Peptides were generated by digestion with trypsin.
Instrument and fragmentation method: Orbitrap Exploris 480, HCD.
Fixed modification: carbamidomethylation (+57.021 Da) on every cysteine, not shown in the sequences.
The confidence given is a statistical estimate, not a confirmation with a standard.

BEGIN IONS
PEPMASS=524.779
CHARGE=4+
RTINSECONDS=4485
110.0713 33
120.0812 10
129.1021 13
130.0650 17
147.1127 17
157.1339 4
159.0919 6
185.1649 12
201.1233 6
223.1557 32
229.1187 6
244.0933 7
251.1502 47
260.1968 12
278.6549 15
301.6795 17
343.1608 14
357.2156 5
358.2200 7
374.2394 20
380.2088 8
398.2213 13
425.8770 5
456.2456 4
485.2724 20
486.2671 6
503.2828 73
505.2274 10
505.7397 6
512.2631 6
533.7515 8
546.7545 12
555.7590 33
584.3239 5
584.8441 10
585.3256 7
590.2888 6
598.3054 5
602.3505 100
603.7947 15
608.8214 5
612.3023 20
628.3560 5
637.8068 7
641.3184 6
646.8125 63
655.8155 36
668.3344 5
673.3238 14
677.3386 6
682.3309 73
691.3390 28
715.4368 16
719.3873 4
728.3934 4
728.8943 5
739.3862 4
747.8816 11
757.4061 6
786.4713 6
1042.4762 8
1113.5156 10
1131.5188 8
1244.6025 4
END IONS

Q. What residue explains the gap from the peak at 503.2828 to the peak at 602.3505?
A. A residue mass of 99.0684, that of valine (V), matches the observed gap of 99.0677.

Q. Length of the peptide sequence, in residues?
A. The peptide is 19 residues long.

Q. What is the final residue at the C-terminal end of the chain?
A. K = lysine.

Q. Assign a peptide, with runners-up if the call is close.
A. HIFWGSGSHTLSALVENLK [very strong]

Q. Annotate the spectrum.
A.
y1	147.1127
y2	260.1968
y3	374.2394
y4	503.2828
y5	602.3505
y5(2+)	301.6795
y6	715.4368
y6(2+)	358.2200
y7	786.4713
y14(2+)	728.3934
b2	251.1502
b3	398.2213
b5	641.3184
b10(2+)	555.7590
b11(2+)	612.3023
b12(2+)	655.8155
b13(2+)	691.3390
b14(2+)	747.8816
y1-H2O	129.1021
y3-NH3	357.2156
y4-H2O	485.2724
y5-NH3	585.3256
y14-H2O(2+)	719.3873
b3-H2O	380.2088
b10-H2O(2+)	546.7545
b12-H2O(2+)	646.8125
b13-H2O(2+)	682.3309
a2	223.1557
int. LS	201.1233
int. VE	229.1187
int. EN	244.0933
int. VEN	343.1608
int. LVEN	456.2456
immonium H	110.0713
immonium F	120.0812
immonium W	159.0919
y14(2+) 13C	728.8943

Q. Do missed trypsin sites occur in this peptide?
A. The peptide contains none.

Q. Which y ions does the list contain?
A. y1, y2, y3, y4, y5, y6, y7 and y14.

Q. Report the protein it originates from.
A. Transferrin receptor protein 1 (Tfrc, Q62351), residues 702 to 720.

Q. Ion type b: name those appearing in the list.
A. b2, b3, b5, b10, b11, b12, b13 and b14.